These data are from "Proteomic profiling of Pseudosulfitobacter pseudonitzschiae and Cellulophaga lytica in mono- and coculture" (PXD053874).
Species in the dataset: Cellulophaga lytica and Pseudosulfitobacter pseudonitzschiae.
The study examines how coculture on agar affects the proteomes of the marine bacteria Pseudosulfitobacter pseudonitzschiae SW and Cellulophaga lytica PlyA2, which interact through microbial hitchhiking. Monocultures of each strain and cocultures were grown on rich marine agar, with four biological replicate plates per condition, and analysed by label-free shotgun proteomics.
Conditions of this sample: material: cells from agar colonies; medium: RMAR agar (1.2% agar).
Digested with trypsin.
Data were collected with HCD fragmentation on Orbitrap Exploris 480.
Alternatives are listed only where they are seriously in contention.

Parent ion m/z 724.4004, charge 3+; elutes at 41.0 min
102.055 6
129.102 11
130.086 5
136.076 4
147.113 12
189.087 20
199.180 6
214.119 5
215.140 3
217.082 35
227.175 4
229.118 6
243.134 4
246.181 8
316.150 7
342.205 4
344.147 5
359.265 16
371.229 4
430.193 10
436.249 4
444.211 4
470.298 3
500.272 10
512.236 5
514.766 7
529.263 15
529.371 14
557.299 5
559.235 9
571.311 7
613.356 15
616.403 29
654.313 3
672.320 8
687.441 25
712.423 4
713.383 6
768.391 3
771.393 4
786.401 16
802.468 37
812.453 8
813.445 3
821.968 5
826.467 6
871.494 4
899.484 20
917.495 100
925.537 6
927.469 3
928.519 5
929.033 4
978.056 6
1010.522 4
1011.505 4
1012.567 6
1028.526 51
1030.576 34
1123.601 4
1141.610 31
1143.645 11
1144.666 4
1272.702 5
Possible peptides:
#1 SEVNVKEIELLDDASGILVK (confidence 0.99)
PTMs: none
Calculated monoisotopic mass: 2170.1733 Da
Bond coverage: 16 of 19
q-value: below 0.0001
Protein match: Isoleucine--tRNA ligase (ileS, F0REU4)
Species: Cellulophaga lytica
Residues whose order the peaks leave open: S1-E2, K6-E7, G16-I17
Labelled peaks: imm. E 102.055, y1-18 129.102, y1-17 130.086, y1 147.113, a2 189.087, int(LL-28) 199.180, int(VN) 214.119, int(EI-28) 215.140, b2 217.082, int(LL) 227.175, int(EV) 229.118, int(EI) 243.134, y2 246.181, b3 316.150, int(LLD) 342.205, int(LDD) 344.147, y3 359.265, int(KEI) 371.229, b4 430.193, int(VKEI) 470.298, int(KEIE) 500.272, b5-17 512.236, b9^2+ 514.766, b5 529.263, y5 529.371, b10^2+ 571.311, y6 616.403, y7 687.441, b7-18 768.391, b7 786.401, y8 802.468, y15^2+ 821.968, y16^2+ 871.494, b8 899.484, y9 917.495, y17^2+ 928.519, y18^2+ 978.056, b9-18 1010.522, b9-17 1011.505, y10-18 1012.567, b9 1028.526, y10 1030.576, b10-18 1123.601, b10 1141.610, y12 1272.702